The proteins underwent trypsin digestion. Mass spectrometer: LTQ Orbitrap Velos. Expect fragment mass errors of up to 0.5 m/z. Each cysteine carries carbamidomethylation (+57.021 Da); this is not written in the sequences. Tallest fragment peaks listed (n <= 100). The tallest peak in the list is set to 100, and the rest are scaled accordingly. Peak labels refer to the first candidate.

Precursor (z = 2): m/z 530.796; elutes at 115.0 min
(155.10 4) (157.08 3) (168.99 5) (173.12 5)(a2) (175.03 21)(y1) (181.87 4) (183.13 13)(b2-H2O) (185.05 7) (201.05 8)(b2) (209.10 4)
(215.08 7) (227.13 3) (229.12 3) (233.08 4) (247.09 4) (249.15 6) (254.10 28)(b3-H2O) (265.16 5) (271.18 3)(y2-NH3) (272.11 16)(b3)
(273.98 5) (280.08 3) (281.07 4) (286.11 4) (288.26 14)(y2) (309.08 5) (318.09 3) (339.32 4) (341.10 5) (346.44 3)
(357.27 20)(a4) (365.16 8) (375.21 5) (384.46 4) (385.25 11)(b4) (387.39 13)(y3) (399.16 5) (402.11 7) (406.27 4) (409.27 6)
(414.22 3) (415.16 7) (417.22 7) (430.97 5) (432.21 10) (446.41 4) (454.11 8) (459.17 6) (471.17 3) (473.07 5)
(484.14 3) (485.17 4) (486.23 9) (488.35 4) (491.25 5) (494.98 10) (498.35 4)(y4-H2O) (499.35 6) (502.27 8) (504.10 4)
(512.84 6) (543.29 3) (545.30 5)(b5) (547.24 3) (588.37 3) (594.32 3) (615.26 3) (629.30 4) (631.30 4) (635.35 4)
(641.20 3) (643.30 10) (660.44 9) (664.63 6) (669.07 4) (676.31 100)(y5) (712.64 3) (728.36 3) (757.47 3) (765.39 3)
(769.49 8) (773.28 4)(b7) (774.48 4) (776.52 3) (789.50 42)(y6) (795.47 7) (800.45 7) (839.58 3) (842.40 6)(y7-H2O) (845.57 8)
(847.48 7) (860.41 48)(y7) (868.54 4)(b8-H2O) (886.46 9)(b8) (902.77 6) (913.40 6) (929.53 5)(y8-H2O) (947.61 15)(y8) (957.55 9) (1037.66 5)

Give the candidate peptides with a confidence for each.
LSAICEVLR
Posterior probability: 99%
Close rivals: none found

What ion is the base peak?
The ion at m/z 676.31 is y5, corresponding to the last 5 residues (CEVLR), charge 1+.

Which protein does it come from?
2OG-Fe(II) oxygenase family protein (CGC21_12190, A0A504X3A6), residues 1580 to 1588 (other genes whose proteins hold it: 3).

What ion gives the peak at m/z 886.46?
Ion: b8. m/z: 886.46. Corresponds to the first 8 residues (LSAICEVL), charge 1+.

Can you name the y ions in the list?
y1, y2, y3, y5, y6, y7 and y8.